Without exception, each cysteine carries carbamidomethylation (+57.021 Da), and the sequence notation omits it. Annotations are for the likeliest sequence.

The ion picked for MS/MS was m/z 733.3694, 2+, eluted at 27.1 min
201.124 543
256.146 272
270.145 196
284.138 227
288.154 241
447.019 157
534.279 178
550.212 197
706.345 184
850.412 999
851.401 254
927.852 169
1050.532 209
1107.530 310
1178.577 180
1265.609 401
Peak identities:
- 201.12: b2
- 270.15: b3-H2O
- 288.15: b3
- 706.35: y6
- 850.41: y8
- 1050.53: y9
- 1107.53: y10
- 1178.58: y11
- 1265.61: y12
Likeliest peptide: TVSAGK[+72.0211]GSATSNWK - tentative

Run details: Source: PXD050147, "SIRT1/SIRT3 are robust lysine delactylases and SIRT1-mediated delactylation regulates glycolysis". Derived from Homo sapiens. Sample details: strain: HepG2; material: cells; health: hepatoblastoma; genotype: SIRT1 knockout; extract: lysine lactylation peptide enrichment (pan anti-Kla). The proteins were cleaved with trypsin. Mass spectrometer: Q Exactive HF. Fragmentation method: HCD.